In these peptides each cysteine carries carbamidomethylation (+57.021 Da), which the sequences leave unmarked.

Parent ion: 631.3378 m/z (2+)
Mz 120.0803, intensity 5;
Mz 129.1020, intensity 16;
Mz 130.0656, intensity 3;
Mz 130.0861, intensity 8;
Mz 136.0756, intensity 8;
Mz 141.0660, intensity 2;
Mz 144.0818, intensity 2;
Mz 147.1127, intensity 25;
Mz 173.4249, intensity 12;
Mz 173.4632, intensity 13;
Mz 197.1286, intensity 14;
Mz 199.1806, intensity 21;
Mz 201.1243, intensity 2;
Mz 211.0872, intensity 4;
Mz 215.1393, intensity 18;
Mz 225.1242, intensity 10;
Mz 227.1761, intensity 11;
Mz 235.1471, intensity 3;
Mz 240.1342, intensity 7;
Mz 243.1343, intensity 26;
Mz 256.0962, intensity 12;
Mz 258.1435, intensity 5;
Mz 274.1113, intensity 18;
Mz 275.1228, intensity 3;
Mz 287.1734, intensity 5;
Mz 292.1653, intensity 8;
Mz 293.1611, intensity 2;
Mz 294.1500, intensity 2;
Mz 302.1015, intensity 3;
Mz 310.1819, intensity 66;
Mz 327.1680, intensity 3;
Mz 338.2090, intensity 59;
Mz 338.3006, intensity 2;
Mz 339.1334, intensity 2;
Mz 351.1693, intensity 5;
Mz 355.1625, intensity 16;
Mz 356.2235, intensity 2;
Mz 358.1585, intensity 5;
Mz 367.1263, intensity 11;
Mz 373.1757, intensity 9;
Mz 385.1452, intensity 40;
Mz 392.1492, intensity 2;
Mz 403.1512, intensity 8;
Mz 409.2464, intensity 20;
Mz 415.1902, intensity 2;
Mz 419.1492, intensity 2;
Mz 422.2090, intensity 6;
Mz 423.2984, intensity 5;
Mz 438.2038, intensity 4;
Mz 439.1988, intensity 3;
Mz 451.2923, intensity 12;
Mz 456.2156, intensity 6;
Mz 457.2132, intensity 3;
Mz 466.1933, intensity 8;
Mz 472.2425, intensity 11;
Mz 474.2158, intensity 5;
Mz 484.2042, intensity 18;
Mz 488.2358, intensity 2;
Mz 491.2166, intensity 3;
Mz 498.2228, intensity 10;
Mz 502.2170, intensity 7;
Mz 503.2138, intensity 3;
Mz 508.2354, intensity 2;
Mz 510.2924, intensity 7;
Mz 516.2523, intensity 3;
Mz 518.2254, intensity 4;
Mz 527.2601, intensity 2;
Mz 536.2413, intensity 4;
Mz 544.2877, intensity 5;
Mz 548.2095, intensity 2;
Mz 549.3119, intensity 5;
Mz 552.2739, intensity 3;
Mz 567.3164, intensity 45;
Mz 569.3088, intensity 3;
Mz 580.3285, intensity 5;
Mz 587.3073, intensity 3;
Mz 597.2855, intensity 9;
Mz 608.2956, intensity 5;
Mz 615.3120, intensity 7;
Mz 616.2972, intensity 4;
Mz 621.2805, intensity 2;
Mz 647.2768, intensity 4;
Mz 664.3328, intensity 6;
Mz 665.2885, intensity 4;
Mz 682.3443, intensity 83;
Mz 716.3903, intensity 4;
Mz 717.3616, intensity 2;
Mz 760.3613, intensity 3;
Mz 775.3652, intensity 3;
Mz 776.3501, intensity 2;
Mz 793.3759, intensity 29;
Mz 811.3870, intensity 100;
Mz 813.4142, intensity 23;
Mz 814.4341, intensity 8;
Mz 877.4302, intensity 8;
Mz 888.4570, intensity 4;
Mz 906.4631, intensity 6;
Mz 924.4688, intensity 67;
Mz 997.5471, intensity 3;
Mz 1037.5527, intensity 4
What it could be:
1) (-17.03)-QLILEDGTVYK	99%
Modifications: cyclisation to pyroglutamate on the N-terminus
Mass error: +0.7 ppm
Share of listed intensity explained: 64%
Cleavages seen: 9 of 10
Species: Fusobacterium nucleatum
Neutral mass: 1260.661 Da
Order not fixed by the main ion series: Q1-L2
Identified fragments: y1-18 129.1020, y1-17 130.0861, immonium Y 136.0756, y1 147.1127, a2 197.1286, LI-28 internal 199.1806, TV internal 201.1243, LE-28 internal 215.1393, b2 225.1242, LI internal 227.1761, GTV-18 internal 240.1342, LE internal 243.1343, GTV internal 258.1435, y2-18 292.1653, EDG internal 302.1015, y2 310.1819, b3 338.2090, DGTV internal 373.1757, y3 409.2464, a4 423.2984, b4 451.2923, y4 510.2924, y5-18 549.3119, y5 567.3164, b5 580.3285, y6-18 664.3328, y6 682.3443, y7-18 793.3759, y7 811.3870, y8-18 906.4631, y8 924.4688, y9 1037.5527

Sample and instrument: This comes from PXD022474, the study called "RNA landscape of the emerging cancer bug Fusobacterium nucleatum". Taxon: Fusobacterium nucleatum subsp. nucleatum ATCC 23726. Sample conditions: strain: ATCC 23726. Proteins were cut into peptides with trypsin. Instrument used: Orbitrap Fusion. Fragmentation used: HCD.